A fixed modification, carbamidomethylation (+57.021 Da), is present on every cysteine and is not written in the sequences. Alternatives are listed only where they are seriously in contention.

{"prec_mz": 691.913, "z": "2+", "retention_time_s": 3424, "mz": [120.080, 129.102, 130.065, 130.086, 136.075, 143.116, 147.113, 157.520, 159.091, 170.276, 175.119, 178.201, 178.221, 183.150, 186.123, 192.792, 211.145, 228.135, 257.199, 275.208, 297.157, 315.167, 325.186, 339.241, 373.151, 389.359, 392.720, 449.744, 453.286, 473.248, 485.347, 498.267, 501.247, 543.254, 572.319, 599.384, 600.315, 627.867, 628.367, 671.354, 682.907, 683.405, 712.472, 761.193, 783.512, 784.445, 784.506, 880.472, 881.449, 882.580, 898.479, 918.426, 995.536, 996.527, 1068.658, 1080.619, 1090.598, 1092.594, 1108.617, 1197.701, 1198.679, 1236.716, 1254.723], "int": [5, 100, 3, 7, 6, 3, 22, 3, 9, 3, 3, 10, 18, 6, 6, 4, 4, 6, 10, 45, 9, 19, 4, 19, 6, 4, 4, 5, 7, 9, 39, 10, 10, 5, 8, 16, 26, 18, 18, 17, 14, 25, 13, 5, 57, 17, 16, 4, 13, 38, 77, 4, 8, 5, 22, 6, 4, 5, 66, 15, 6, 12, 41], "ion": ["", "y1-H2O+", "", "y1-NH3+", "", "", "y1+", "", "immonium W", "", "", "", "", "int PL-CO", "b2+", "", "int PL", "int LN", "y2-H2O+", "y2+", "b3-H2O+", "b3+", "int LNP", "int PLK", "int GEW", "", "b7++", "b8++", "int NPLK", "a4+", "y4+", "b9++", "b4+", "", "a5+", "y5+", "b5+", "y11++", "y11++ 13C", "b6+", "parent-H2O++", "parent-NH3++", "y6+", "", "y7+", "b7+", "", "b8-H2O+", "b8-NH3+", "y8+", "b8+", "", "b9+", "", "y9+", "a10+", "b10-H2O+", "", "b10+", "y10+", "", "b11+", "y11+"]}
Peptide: KGEWVALNPLKK - high, 99%
Calculated mass: 1381.8082 Da
Matched intensity: 89%
Bonds covered: 11 of 11
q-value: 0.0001
Precursor neutral mass: 1381.811 Da

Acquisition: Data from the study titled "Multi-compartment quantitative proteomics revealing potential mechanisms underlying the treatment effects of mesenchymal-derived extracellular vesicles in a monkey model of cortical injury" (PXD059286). The material is from Macaca mulatta. Sample details: material: depleted plasma; health: cortical injury of primary motor cortex; time: 14 days after injury (before second infusion). Digested with trypsin. Spectra were acquired by HCD fragmentation; the instrument was Orbitrap Fusion Lumos.